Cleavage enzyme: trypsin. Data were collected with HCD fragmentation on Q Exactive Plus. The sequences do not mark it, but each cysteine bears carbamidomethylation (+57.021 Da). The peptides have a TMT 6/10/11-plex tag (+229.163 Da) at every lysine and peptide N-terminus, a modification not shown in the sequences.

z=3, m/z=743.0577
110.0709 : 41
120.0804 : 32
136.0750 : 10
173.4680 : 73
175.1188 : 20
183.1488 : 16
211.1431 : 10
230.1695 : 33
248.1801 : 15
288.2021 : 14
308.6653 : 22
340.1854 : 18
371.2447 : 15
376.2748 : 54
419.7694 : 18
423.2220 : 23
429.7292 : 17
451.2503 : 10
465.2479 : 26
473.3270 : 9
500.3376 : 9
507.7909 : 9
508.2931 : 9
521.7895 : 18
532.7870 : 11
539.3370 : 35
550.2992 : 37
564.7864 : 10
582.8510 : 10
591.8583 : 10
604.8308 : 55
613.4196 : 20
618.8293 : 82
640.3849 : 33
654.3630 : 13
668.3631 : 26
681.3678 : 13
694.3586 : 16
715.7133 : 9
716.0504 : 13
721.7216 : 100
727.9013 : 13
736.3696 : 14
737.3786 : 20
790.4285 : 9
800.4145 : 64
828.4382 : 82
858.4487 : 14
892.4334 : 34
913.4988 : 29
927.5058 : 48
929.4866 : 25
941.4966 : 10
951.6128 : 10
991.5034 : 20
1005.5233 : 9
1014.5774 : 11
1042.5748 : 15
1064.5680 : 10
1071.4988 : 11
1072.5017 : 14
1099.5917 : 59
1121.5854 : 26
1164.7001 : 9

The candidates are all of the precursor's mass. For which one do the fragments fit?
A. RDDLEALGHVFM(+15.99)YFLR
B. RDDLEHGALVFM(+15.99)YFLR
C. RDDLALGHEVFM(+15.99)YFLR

A - RDDLEALGHVFM(+15.99)YFLR.

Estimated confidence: 0.99
Annotation:
| m/z | ion |
|---|---|
| 110.0709 | H immonium |
| 120.0804 | F immonium |
| 136.0750 | Y immonium |
| 175.1188 | y1 |
| 230.1695 | whole tag |
| 288.2021 | y2 |
| 308.6653 | b3^2 |
| 429.7292 | b5^2 |
| 465.2479 | b6^2 |
| 521.7895 | b7^2 |
| 532.7870 | y8-CH4SO^2 |
| 550.2992 | b8^2 |
| 564.7864 | y8^2 |
| 618.8293 | b9^2 |
| 668.3631 | b10^2 |
| 681.3678 | y5-CH4SO |
| 721.7216 | prec-CH4SO^3 |
| 737.3786 | prec-NH3^3 |
| 828.4382 | y6-CH4SO |
| 858.4487 | b5 |
| 892.4334 | y6 |
| 927.5058 | y7-CH4SO |
| 929.4866 | b6 |
| 991.5034 | y7 |
| 1014.5774 | a7 |
| 1042.5748 | b7 |
| 1064.5680 | y8-CH4SO |
| 1099.5917 | b8 |
| 1121.5854 | y9-CH4SO |